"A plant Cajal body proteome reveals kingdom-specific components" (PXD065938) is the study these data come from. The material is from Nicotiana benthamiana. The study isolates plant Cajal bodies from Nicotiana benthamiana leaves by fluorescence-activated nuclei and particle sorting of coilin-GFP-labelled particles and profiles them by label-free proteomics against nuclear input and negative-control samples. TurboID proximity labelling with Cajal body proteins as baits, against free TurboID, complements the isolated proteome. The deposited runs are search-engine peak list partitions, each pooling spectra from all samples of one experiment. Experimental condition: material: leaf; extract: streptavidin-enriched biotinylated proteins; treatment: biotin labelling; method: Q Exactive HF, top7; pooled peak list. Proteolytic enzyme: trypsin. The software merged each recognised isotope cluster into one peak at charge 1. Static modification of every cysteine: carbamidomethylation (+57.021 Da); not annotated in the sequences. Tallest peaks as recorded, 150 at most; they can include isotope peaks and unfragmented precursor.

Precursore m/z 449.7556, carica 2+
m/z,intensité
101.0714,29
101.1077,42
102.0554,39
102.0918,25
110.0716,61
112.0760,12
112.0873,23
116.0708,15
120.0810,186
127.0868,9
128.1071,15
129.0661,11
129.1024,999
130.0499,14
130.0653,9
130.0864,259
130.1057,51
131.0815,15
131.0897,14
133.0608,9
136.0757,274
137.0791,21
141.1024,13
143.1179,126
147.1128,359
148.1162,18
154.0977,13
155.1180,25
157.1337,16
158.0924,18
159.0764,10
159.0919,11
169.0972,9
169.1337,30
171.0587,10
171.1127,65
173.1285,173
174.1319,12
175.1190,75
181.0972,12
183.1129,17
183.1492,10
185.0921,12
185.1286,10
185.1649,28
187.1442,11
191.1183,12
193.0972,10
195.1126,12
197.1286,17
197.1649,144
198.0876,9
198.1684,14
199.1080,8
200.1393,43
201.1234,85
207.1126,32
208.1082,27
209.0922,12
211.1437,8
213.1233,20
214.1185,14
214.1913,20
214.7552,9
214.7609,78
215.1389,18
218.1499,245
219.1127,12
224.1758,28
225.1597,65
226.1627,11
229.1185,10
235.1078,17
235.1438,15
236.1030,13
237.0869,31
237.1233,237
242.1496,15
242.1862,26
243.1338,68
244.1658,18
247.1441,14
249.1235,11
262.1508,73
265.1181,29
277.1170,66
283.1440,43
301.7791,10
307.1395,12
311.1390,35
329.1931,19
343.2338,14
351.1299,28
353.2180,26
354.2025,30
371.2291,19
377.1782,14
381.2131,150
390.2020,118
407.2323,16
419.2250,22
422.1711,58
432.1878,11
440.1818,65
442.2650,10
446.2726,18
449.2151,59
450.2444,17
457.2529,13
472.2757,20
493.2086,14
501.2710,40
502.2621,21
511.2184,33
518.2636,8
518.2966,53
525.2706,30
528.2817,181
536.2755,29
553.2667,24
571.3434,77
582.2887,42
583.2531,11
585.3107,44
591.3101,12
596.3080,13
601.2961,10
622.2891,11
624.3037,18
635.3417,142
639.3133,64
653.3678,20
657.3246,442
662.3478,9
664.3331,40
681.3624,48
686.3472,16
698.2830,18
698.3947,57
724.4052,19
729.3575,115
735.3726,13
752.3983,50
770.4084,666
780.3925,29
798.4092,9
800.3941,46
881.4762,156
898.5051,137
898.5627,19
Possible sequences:
  KLEFYAK [99%]
Monoisotopic mass: 897.4960 Da
Precursor mass error: +0.7 ppm
Bonds covered: 6 of 6
Precursor neutral mass: 897.497 Da
Explained peaks:
a1: 101.11
immonium E: 102.06
immonium F: 120.08
y1-H2O: 129.10
y1-NH3: 130.09
y1-NH3 isotope: 131.09
immonium Y: 136.08
immonium Y isotope: 137.08
y1: 147.11
y1 isotope: 148.12
y2-H2O: 200.14
y2-NH3: 201.12
int. YA-CO: 207.11
a2: 214.19
int. LE-CO: 215.14
y2: 218.15
b2-H2O: 224.18
b2-NH3: 225.16
b2-NH3 isotope: 226.16
int. YA: 235.11
b2: 242.19
int. LE: 243.13
int. EF-CO: 249.12
int. EF: 277.12
int. FY-CO: 283.14
int. FY: 311.14
a3: 343.23
b3-H2O: 353.22
b3-NH3: 354.20
b3: 371.23
y3: 381.21
int. LEF: 390.20
int. EFY-H2O: 422.17
int. EFY: 440.18
b4-NH3: 501.27
int. EFYA: 511.22
b4: 518.30
y4: 528.28
int. LEFY: 553.27
y5-H2O: 639.31
a5: 653.37
y5: 657.32
b5-NH3: 664.33
b5: 681.36
a6: 724.41
b6-NH3: 735.37
b6: 752.40
y6: 770.41
p: 898.51